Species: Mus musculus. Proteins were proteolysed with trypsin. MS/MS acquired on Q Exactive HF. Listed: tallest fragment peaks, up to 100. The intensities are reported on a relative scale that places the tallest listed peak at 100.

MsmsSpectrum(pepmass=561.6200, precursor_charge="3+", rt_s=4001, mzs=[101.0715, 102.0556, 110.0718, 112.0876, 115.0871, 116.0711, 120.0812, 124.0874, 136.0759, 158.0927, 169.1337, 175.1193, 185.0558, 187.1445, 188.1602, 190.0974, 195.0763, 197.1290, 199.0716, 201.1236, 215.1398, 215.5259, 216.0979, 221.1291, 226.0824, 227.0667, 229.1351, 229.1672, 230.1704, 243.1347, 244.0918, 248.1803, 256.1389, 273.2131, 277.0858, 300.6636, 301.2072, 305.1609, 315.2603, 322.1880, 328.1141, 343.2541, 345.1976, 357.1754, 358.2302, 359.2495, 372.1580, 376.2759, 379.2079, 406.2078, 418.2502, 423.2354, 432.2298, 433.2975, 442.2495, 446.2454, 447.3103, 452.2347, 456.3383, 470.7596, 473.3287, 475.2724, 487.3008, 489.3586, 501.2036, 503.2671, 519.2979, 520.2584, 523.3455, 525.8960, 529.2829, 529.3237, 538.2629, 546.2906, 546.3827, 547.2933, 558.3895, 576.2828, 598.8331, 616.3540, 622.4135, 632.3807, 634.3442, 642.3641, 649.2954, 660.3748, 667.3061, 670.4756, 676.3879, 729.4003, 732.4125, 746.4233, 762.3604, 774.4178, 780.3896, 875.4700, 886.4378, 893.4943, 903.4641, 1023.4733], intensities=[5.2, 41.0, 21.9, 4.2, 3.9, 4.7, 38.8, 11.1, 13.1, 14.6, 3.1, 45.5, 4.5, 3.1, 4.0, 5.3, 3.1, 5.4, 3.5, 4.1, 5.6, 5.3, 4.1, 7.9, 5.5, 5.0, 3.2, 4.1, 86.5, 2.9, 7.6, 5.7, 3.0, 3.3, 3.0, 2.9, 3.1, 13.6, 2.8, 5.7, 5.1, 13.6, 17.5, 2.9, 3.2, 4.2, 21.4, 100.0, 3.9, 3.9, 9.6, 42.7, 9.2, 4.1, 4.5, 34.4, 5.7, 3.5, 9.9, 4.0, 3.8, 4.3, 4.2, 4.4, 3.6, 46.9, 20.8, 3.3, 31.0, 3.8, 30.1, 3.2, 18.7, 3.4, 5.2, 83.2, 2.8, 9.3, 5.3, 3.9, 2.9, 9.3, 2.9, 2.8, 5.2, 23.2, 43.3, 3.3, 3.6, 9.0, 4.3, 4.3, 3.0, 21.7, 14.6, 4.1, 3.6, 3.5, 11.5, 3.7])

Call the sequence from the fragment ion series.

In neutral form, the 3+ precursor at m/z 561.6200 has a mass of 1681.838 Da.

The y series goes from the C-terminus, and its starting value is water plus a proton (19.018):
y1 175.1193: +156.1015 = R
y2 322.1880: +147.0687 = F
y3 423.2354: +101.0474 = T
y4 538.2629: +115.0275 = D
y5 667.3061: +129.0432 = E
y6 780.3896: +113.0835 = L/I
y8 1023.4733: +243.0837 = a gap, perhaps D + Q, or E + N, or G + W
MH+ - last y ion: 659.37 = a gap that this step does not resolve

b series, N-terminal residue first, counted from a proton (1.007):
b1 345.1976: +344.1903 = D with the terminal +229.16
b2 446.2454: +101.0478 = T
b3 547.2933: +101.0479 = T
b4 660.3748: +113.0815 = L/I
b5 774.4178: +114.0430 = N
b6 903.4641: +129.0463 = E

Match = [+229.1629]-DTTINEIEDTFR, mass (calc.) = 1681.836 Da. Telling L from I takes more than these masses.

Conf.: 0.99
Peak assignments:
imm(E) 102.0556
imm(R-NH3) 112.0876
imm(F) 120.0812
y1-NH3 158.0927
y1 175.1193
int. TI-CO 187.1445
int. TI-H2O 197.1290
int. TI 215.1398
int. NE-CO 216.0979
int. NE-H2O 226.0824
tag ion 230.1704
int. EI 243.1347
int. NE 244.0918
y2-NH3 305.1609
y2 322.1880
b1 345.1976
int. INE 357.1754
y3-NH3 406.2078
a2 418.2502
y3 423.2354
b2 446.2454
a3 519.2979
b3-H2O 529.2829
y4 538.2629
b3 547.2933
a4 632.3807
b4-H2O 642.3641
y5-H2O 649.2954
b4 660.3748
y5 667.3061
a5 746.4233
b5 774.4178
y6 780.3896
a6 875.4700
b6-NH3 886.4378
b6 903.4641
y8 1023.4733